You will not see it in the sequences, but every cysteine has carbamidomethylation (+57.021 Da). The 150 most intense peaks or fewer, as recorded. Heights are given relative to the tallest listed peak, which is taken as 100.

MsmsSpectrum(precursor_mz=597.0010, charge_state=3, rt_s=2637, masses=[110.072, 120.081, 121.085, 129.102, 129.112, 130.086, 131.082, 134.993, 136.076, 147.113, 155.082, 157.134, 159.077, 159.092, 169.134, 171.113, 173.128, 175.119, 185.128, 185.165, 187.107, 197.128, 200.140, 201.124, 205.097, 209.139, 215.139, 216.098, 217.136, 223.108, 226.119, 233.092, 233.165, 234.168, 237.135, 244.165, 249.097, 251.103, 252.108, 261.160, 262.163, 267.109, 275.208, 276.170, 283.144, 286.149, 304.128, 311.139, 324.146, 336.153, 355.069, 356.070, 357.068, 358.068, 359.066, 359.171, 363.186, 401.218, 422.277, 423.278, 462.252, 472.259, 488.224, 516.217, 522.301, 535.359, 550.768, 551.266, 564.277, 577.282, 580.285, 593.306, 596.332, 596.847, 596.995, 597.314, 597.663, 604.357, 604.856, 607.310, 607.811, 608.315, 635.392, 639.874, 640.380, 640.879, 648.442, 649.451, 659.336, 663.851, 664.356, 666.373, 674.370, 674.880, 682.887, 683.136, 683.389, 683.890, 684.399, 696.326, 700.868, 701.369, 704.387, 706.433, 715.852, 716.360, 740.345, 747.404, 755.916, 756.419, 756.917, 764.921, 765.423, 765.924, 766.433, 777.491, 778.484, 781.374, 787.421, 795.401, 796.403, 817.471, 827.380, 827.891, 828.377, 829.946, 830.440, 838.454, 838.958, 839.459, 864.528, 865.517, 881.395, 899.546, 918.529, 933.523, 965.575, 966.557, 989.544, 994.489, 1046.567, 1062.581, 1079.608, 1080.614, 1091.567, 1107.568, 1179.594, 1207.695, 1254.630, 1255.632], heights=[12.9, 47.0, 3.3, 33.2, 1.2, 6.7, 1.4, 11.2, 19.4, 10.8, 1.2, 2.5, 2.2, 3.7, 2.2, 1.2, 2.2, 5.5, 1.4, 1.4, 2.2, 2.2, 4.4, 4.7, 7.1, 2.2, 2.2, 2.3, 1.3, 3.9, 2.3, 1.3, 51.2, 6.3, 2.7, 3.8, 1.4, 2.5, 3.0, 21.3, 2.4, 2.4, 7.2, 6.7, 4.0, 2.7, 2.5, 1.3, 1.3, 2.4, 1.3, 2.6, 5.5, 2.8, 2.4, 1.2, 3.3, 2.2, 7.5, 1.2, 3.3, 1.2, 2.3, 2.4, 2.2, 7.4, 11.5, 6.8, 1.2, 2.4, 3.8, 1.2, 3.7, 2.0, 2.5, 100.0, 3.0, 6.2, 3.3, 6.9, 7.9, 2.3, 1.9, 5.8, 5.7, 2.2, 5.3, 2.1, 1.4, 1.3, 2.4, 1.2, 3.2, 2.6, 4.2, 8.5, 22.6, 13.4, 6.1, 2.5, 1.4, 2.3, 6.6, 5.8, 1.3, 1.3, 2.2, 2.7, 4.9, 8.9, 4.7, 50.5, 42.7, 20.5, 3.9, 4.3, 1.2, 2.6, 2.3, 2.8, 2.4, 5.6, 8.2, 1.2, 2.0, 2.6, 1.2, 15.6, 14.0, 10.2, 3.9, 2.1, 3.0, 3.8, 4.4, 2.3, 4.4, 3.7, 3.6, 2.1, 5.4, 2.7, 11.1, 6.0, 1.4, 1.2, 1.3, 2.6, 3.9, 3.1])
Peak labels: 147.113 y1+ +K, 275.208 y2+ +K, 422.277 y3+ +F, 535.359 y4+ +L, 648.442 y5+ +L, 777.491 y6+ +E, 864.528 y7+ +S, 965.575 y8+ +T, 1079.608 y9+ +N, 1207.695 y10+ +K, 604.357 y10++, 639.874 y11++ +A, 683.389 y12++ +S, 764.921 y13++ +Y, 838.454 y14++ +F, 261.160 b2+ +LF, 1254.630 b11+, 129.102 y1-H2O+, 130.086 y1-NH3+, 1062.581 y9-NH3+, 674.880 y12-NH3++, 755.916 y13-H2O++, 829.946 y14-NH3++, 564.277 b5-H2O+, 994.489 b9-H2O+, 233.165 a2+, 131.082 internal SA-CO, 159.077 internal SA, 200.140 internal AK, 216.098 internal NT, 223.108 internal YS-CO, 233.092 internal YS-H2O, 251.103 internal YS, 276.170 internal FK, 283.144 internal FY-CO, 311.139 internal FY, 120.081 immonium F, 136.076 immonium Y, 121.085 immonium F 13C, 234.168 a2+ 13C, 262.163 b2+ 13C, 423.278 y3+ 13C, 604.856 y10++ 13C, 640.380 y11++ 13C, 640.879 y11++ 13C2, 649.451 y5+ 13C, 683.890 y12++ 13C, 756.419 y13-H2O++ 13C, 756.917 y13-H2O++ 13C2, 765.423 y13++ 13C, 765.924 y13++ 13C2, 830.440 y14-NH3++ 13C, 838.958 y14++ 13C, 839.459 y14++ 13C2, 1080.614 y9+ 13C, 1255.632 b11+ 13C
Peptide call: LFYSAKNTSELLFKK
ID confidence: confident
Mods: none; Chemical formula: C85H133N19O23; Monoisotopic mass: 1787.9822 Da; Explained intensity: 58%; Order not fixed by the main ion series: none

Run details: Organism of origin: Homo sapiens. The protease used was trypsin. Fragmentation was carried out by HCD.